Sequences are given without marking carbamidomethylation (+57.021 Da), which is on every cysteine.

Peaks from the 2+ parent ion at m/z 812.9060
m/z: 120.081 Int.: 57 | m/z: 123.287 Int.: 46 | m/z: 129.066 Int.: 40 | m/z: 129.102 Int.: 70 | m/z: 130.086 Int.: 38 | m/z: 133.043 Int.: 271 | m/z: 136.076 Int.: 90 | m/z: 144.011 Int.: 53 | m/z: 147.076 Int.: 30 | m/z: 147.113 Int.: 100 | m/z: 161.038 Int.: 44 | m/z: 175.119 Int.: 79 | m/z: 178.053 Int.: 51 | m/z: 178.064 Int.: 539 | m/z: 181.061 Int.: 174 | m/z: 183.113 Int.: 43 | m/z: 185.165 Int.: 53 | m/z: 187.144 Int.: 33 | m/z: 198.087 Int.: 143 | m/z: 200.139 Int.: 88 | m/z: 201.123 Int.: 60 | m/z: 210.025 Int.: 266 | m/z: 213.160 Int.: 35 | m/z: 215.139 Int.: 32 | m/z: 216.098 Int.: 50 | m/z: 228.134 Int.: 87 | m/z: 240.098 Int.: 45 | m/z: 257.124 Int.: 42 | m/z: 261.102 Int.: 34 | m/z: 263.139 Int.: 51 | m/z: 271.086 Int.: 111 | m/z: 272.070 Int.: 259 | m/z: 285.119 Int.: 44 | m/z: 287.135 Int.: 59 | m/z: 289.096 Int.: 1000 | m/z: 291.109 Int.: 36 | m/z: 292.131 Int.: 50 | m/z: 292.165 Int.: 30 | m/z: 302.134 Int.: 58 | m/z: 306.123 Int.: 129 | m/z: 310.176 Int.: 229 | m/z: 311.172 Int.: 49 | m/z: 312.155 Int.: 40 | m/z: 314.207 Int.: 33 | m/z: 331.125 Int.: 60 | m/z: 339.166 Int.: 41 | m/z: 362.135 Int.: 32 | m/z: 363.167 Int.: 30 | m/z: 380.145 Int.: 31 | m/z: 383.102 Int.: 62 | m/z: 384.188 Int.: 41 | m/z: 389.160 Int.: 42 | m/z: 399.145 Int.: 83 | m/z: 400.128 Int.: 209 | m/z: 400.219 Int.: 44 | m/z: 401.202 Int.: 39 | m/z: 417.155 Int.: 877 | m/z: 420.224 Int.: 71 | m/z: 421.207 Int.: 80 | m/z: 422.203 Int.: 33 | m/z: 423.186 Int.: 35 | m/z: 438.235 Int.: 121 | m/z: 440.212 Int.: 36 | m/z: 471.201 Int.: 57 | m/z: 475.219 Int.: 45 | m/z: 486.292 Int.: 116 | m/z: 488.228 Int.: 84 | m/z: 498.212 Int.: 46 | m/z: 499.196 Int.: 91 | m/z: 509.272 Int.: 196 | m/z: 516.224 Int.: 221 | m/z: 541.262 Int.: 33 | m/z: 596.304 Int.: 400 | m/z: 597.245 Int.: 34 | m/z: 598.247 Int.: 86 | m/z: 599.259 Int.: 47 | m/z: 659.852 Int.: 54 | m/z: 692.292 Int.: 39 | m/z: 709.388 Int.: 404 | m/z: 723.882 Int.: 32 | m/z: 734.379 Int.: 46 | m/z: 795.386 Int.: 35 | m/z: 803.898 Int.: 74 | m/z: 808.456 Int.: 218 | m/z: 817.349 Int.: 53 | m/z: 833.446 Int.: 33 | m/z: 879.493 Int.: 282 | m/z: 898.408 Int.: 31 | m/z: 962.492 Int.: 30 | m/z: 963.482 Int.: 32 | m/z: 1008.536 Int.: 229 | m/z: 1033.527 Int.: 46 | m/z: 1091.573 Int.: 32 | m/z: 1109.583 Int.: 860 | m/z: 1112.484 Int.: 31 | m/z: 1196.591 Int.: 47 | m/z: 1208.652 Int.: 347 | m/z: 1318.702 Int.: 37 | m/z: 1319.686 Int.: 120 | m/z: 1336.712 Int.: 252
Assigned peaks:
b2	289.096
b3	417.155
y10	1109.583
y6	709.388
y5	596.304
y11	1208.652
y8	879.493
a1	133.043
b2-NH3	272.070
y12	1336.712
y2	310.176
y9	1008.536
b4	516.224
y7	808.456
b3-NH3	400.128
y4	509.272
y3	438.235
y12-NH3	1319.686
b2-H2O	271.086
y1	147.113
b4-NH3	499.196
imm Y	136.076
int(QV-CO)	200.139
int(QV)	228.134
a4	488.228
b3-H2O	399.145
y3-NH3	421.207
prec-H2O++	803.898
y3-H2O	420.224
y1-H2O	129.102
int(VT)	201.123
int(SAQ)	287.135
int(TEA)	302.134
y12-H2O++	659.852
b7	817.349
int(VL-CO)	185.165
int(QY)	292.131
b5-H2O	599.259
b4-H2O	498.212
int(LSAQ)	400.219
int(VT-H2O)	183.113
int(QQ)	257.124
a3	389.160
int(VTEA)	401.202
y1-NH3	130.086
y12-H2O	1318.702
int(VL)	213.160
a2	261.102
y13-H2O++	723.882
y10-H2O	1091.573
b8-H2O	898.408
y2-H2O	292.165
int(AQY)	363.167
Proposed sequence: CQQVTEAVLSAQYK
How sure: confident
Modified residues: only the fixed ones | Molecular formula: C69H113N19O24S | Theoretical neutral mass: 1623.7927 Da | Explained intensity: 73% | Cleavages seen: 12 of 13 | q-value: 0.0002 | Protein's organism: Porites lobata | Order not fixed by the main ion series: C1-Q2

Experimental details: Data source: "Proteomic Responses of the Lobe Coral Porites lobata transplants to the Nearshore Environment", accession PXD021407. The biological material was derived from Porites lobata. Recorded for this sample: material: coral fragment; extract: host S9 post-mitochondrial protein fraction, tryptic digest. Cleavage enzyme: trypsin. The measurements used Q Exactive as the mass spectrometer and HCD for fragmentation.